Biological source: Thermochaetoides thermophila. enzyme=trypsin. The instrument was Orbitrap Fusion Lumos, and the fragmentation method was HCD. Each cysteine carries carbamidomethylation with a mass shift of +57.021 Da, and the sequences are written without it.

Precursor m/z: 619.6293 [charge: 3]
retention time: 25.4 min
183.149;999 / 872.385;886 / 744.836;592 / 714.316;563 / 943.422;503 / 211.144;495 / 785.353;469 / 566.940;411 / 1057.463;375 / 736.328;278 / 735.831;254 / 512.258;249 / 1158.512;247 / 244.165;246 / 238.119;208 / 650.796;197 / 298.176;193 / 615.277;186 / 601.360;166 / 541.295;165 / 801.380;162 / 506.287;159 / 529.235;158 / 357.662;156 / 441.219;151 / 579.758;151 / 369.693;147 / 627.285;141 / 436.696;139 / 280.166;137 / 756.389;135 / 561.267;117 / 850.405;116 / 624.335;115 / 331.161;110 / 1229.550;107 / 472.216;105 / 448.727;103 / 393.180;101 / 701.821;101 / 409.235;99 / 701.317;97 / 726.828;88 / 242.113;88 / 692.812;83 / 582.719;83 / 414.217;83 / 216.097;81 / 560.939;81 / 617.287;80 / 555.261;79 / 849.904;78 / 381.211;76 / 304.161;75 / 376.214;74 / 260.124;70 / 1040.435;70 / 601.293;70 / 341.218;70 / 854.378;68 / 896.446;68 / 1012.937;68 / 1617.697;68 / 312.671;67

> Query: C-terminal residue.
Arginine (R)

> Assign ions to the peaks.
304.161 y2, 441.219 y3, 512.258 y4, 627.285 y5, 714.316 y6, 357.662 y6 2+, 785.353 y7, 393.180 y7 2+, 872.385 y8, 436.696 y8 2+, 943.422 y9, 472.216 y9 2+, 1057.463 y10, 529.235 y10 2+, 1158.512 y11, 579.758 y11 2+, 1229.550 y12, 615.277 y12 2+, 650.796 y13 2+, 701.317 y14 2+, 744.836 y15 2+, 801.380 y16 2+, 849.904 y17 2+, 566.940 y17 3+, 854.378 y8-H2O, 1040.435 y10-NH3, 692.812 y14-NH3 2+, 735.831 y15-H2O 2+, 736.328 y15-NH3 2+, 238.119 b3-H2O, 896.446 b10-H2O, 183.149 internal-PI-CO, 211.144 internal-PI, 216.097 internal-TN, 242.113 internal-STA-H2O, 260.124 internal-STA, 280.166 internal-SPI-H2O, 298.176 internal-SPI, 331.161 internal-STAA, 541.295 internal-PISTAA, 701.821 y14 2+ isotope, 850.405 y17 2+ isotope

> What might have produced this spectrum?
{"ASPISTAATNASASDAHER": "99%"}